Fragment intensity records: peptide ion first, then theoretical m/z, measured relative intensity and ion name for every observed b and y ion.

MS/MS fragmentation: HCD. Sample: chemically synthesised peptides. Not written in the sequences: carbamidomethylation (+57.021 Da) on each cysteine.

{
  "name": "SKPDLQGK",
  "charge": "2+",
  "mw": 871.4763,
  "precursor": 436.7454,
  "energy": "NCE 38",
  "masses": [147.1128, 204.1343, 216.1343, 329.1819, 332.1928, 445.2769, 560.3038, 657.3566],
  "heights": [30, 41, 25, 15, 41, 51, 38, 100],
  "ann": ["y1", "y2", "b2", "y6²⁺", "y3", "y4", "y5", "y6"]
}

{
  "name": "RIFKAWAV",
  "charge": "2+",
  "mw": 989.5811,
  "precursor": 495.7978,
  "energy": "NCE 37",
  "masses": [118.0863, 189.1234, 270.1924, 308.7001, 401.7398, 417.2609, 437.2583, 545.3558, 616.3929, 802.4722, 873.5094],
  "heights": [29, 40, 9, 27, 27, 32, 24, 83, 100, 23, 8],
  "ann": ["y1", "y2", "b2", "b5²⁺", "b6²⁺", "b3", "b7²⁺", "b4", "b5", "b6", "b7"]
}

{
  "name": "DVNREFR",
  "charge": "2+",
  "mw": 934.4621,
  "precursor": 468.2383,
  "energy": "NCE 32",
  "masses": [175.1190, 215.1026, 304.1692, 322.1874, 361.1906, 410.7249, 451.2299, 485.2467, 614.2892, 761.3577],
  "heights": [29, 8, 4, 23, 6, 100, 12, 7, 16, 9],
  "ann": ["y1", "b2", "y4²⁺", "y2", "y5²⁺", "y6²⁺", "y3", "b4", "b5", "b6"]
}

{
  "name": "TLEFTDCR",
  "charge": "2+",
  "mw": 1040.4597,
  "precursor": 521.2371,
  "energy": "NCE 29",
  "masses": [175.1190, 215.1390, 276.1158, 335.1496, 344.1816, 450.1765, 551.2242, 698.2927, 827.3352, 940.4193],
  "heights": [2, 44, 3, 37, 9, 8, 23, 50, 100, 3],
  "ann": ["y1", "b2", "y4²⁺", "y2", "b3", "y3", "y4", "y5", "y6", "y7"]
}

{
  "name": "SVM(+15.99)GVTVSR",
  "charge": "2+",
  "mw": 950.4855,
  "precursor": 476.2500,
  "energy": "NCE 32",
  "masses": [175.1190, 187.1077, 262.1510, 334.1431, 361.2194, 383.1998, 391.1646, 432.7340, 462.2671, 561.3355, 618.3569, 765.3923],
  "heights": [8, 31, 11, 7, 9, 14, 5, 2, 62, 15, 100, 63],
  "ann": ["y1", "b2", "y2", "b3", "y3", "y7²⁺", "b4", "y8²⁺", "y4", "y5", "y6", "y7"]
}

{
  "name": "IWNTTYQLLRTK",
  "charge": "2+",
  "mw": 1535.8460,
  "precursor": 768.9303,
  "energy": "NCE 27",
  "masses": [147.1128, 248.1605, 300.1707, 404.2616, 414.2136, 515.2612, 517.3456, 616.3090, 619.3486, 630.4297, 645.3537, 712.3882, 758.4883, 921.5516, 1022.5993, 1123.6470, 1237.6899, 1289.7001, 1423.7692],
  "heights": [11, 11, 72, 28, 18, 11, 16, 6, 49, 17, 7, 74, 28, 52, 45, 55, 100, 10, 5],
  "ann": ["y1", "y2", "b2", "y3", "b3", "b4", "y4", "b5", "y10²⁺", "y5", "b10²⁺", "y11²⁺", "y6", "y7", "y8", "y9", "y10", "b10", "y11"]
}

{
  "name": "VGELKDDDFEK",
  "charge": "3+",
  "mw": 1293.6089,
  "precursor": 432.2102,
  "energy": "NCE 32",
  "masses": [147.1128, 157.0972, 276.1554, 286.1397, 423.2238, 448.7034, 505.2455, 510.2376, 538.2507, 569.7668, 598.2775, 653.2777, 768.3046, 872.3996, 896.3996, 1009.4836],
  "heights": [61, 20, 26, 6, 40, 39, 49, 1, 23, 5, 90, 26, 100, 2, 54, 18],
  "ann": ["y1", "b2", "y2", "b3", "y3", "y7²⁺", "y8²⁺", "b9²⁺", "y4", "y9²⁺", "y10²⁺", "y5", "y6", "b8", "y7", "y8"]
}

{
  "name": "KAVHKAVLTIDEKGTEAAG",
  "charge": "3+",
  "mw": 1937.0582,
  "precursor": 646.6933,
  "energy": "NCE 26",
  "masses": [147.0764, 200.1394, 218.1135, 282.6844, 299.2078, 318.2030, 347.1561, 367.7372, 381.6851, 424.2793, 436.2667, 439.1985, 474.8031, 495.7405, 531.3452, 564.3616, 588.8586, 633.3203, 635.3987, 653.3799, 717.4274, 734.4672, 745.9381, 751.9067, 762.3629, 796.4620, 820.4361, 847.5512, 860.9832, 869.9703, 877.3898, 896.5018, 905.4889, 932.0204, 948.5989, 990.4738, 1061.6830, 1091.5215, 1176.7100, 1204.6056, 1305.7526],
  "heights": [84, 7, 16, 5, 14, 7, 2, 42, 2, 100, 31, 2, 81, 3, 73, 12, 33, 12, 11, 20, 16, 25, 4, 3, 21, 9, 6, 21, 34, 6, 68, 95, 15, 3, 12, 29, 4, 30, 4, 10, 4],
  "ann": ["y2", "b2", "y3", "b5²⁺", "b3", "b6²⁺", "y4", "b7²⁺", "y8²⁺", "b8²⁺", "b4", "y9²⁺", "b9²⁺", "y10²⁺", "b10²⁺", "b5", "b11²⁺", "y7", "b6", "b12²⁺", "b13²⁺", "b7", "b14²⁺", "y15²⁺", "y8", "b15²⁺", "y16²⁺", "b8", "b16²⁺", "y17²⁺", "y9", "b17²⁺", "y18²⁺", "b18²⁺", "b9", "y10", "b10", "y11", "b11", "y12", "b12"]
}

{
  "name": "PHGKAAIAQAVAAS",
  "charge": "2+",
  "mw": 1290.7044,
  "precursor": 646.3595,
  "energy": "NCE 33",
  "masses": [106.0499, 177.0870, 235.1190, 248.1241, 292.1404, 347.1925, 373.7190, 420.2354, 437.7483, 473.2669, 491.2725, 500.7929, 522.8011, 558.3196, 562.3096, 593.8382, 675.3937, 746.4308, 874.4894, 945.5265, 1044.5948, 1115.6320],
  "heights": [3, 11, 22, 4, 2, 3, 6, 5, 19, 100, 8, 5, 32, 15, 13, 4, 12, 17, 8, 18, 7, 3],
  "ann": ["y1", "y2", "b2", "y3", "b3", "y4", "b8²⁺", "b4", "b9²⁺", "b10²⁺", "b5", "y11²⁺", "b11²⁺", "b12²⁺", "b6", "b13²⁺", "b7", "b8", "b9", "b10", "b11", "b12"]
}

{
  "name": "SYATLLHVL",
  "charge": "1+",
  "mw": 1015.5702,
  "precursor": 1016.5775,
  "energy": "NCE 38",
  "masses": [231.1703, 251.1026, 322.1397, 368.2292, 423.1874, 481.3133, 536.2715, 649.3555, 786.4145],
  "heights": [6, 100, 69, 51, 52, 9, 32, 14, 16],
  "ann": ["y2", "b2", "b3", "y3", "b4", "y4", "b5", "b6", "b7"]
}

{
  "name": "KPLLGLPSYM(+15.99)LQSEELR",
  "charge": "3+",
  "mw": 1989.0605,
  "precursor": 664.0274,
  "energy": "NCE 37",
  "masses": [175.1190, 209.1264, 226.1550, 288.2030, 339.2391, 360.2444, 403.7604, 417.2456, 452.3231, 485.2920, 509.3446, 546.2882, 558.8098, 622.4286, 633.3203, 684.8268, 719.4814, 761.3788, 806.5134, 874.4629, 969.5768, 1021.4983, 1116.6122, 1271.5936],
  "heights": [29, 2, 8, 45, 11, 2, 1, 19, 13, 2, 12, 18, 3, 63, 100, 2, 2, 65, 26, 69, 26, 6, 7, 1],
  "ann": ["y1", "y3²⁺", "b2", "y2", "b3", "b7²⁺", "b8²⁺", "y3", "b4", "b9²⁺", "b5", "y4", "b10²⁺", "b6", "y5", "y11²⁺", "b7", "y6", "b8", "y7", "b9", "y8", "b10", "y10"]
}

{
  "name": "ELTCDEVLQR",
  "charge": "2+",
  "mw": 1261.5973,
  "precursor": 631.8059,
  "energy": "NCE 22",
  "masses": [175.1190, 243.1339, 303.1775, 344.1816, 416.2616, 460.2187, 510.7426, 515.3300, 567.2846, 619.2392, 644.3726, 748.2818, 759.3995, 847.3502, 919.4302, 960.4343, 1020.4778, 1088.4928],
  "heights": [23, 23, 31, 9, 52, 23, 100, 23, 6, 3, 19, 2, 38, 5, 33, 2, 39, 2],
  "ann": ["y1", "b2", "y2", "b3", "y3", "y7²⁺", "y8²⁺", "y4", "y9²⁺", "b5", "y5", "b6", "y6", "b7", "y7", "b8", "y8", "b9"]
}

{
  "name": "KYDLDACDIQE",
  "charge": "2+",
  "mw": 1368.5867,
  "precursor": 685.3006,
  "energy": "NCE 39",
  "masses": [148.0604, 276.1190, 292.1656, 318.1554, 353.6740, 407.1925, 520.2766, 635.3035, 706.3406, 866.3713, 963.4088, 981.3982, 1094.4823],
  "heights": [67, 31, 15, 4, 6, 41, 37, 91, 37, 17, 7, 100, 4],
  "ann": ["y1", "y2", "b2", "b5²⁺", "b6²⁺", "b3", "b4", "b5", "b6", "b7", "y8", "b8", "b9"]
}

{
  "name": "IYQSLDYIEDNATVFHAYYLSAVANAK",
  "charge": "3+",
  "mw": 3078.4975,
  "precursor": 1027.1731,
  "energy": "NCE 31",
  "masses": [147.1128, 218.1499, 277.1547, 332.1928, 403.2299, 405.2133, 492.2453, 502.2984, 573.3355, 660.3675, 773.4516, 863.4516, 920.4730, 936.5149, 977.9865, 1042.5078, 1099.0498, 1099.5782, 1170.6154, 1180.5815, 1238.0950, 1294.6370, 1307.6743, 1338.1531, 1339.1447, 1454.7427, 1553.8110],
  "heights": [22, 19, 77, 51, 69, 52, 16, 15, 18, 49, 46, 15, 21, 23, 45, 75, 61, 100, 54, 46, 40, 45, 50, 22, 15, 68, 20],
  "ann": ["y1", "y2", "b2", "y3", "y4", "b3", "b4", "y5", "y6", "y7", "y8", "y16²⁺", "y17²⁺", "y9", "y18²⁺", "y19²⁺", "y20²⁺", "y10", "y11", "y21²⁺", "y22²⁺", "y23²⁺", "y12", "y24²⁺", "b23²⁺", "y13", "y14"]
}